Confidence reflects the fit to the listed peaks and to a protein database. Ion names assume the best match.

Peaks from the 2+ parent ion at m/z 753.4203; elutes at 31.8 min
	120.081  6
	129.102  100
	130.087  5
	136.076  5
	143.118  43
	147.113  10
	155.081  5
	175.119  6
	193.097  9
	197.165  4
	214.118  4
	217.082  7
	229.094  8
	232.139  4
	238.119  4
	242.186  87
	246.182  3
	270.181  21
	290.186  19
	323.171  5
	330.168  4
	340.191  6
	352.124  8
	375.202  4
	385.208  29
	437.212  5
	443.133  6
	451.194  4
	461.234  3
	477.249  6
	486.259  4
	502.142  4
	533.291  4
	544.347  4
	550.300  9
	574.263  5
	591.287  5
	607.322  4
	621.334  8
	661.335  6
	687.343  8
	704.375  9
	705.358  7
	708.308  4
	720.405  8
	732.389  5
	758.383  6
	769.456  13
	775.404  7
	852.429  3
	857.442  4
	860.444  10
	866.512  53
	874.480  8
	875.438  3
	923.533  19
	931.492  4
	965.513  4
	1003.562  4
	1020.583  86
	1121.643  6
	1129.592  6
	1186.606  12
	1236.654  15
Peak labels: y1 +K = 147.113 | y2 +V = 246.182 | y5 +NLA = 544.347 | y7 +PQ = 769.456 | y8 +P = 866.512 | y9 +G = 923.533 | y10 +P = 1020.583 | y11 +T = 1121.643 | y12 +D = 1236.654 | b2 +[Carbamidomethyl]-VL = 270.181 | b3 +D = 385.208 | b4 +T = 486.259 | y1-NH3 = 130.087 | y10-NH3 = 1003.562 | a1 = 129.102 | a2 = 242.186 | internal-PG = 155.081 | internal-DT = 217.082 | internal-PPQ = 323.171 | internal-LDT = 330.168 | internal-PPQN = 437.212 | internal-PGPPQ = 477.249 | internal-PPQNL = 550.300 | internal-PGPPQN = 591.287 | internal-PPQNLA = 621.334
Top hit: [Carbamidomethyl]-VLDTPGPPQNLAVK
Chance of being right: 70%
Neutral mass: 1504.826 Da

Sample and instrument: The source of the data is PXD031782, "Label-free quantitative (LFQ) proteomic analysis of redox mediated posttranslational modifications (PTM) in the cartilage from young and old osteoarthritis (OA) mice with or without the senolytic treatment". The origin of the sample is Mus musculus. Conditions of this sample: strain: C57BL/6; material: knee joint cartilage; health: osteoarthritis (anterior cruciate ligament transection). The protease here was trypsin. MS/MS acquired on Q Exactive HF.